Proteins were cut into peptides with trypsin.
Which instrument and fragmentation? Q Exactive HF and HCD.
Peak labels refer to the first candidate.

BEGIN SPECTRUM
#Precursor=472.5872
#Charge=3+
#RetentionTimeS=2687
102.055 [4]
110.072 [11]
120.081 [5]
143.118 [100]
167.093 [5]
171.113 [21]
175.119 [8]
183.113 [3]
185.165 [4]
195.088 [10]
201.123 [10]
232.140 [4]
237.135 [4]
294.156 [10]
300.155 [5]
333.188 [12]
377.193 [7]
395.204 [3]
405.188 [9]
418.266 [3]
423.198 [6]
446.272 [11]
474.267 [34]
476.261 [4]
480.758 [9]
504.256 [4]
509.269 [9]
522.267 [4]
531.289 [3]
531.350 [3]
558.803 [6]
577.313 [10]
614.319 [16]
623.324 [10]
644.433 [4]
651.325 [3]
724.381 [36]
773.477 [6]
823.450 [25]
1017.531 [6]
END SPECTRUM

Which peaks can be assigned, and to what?
y1 +R = 175.12 | y3 +GT = 333.19 | y4 +L = 446.27 | y5 +M = 577.31 | y6 +F = 724.38 | y7 +V = 823.45 | y8²⁺ +H = 480.76 | y9 +G = 1017.53 | y9²⁺ = 509.27 | y10²⁺ +V = 558.80 | y11²⁺ +E = 623.32 | b2 +GI = 171.11 | b3 +E = 300.16 | y11-H2O²⁺ = 614.32 | a2 = 143.12 | GH-CO internal = 167.09 | GH internal = 195.09 | HV internal = 237.14 | VGH internal = 294.16 | EVGH internal = 423.20 | E immonium = 102.06 | H immonium = 110.07 | F immonium = 120.08

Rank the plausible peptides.
GIEVGHVFMLGTR
Conf.: 0.99
Looks chimeric with: GLEILATVK, charge 2, m/z 472.29; its peaks: y4 = 418.27 | y5 = 531.35 | y6 = 644.43 | y7 = 773.48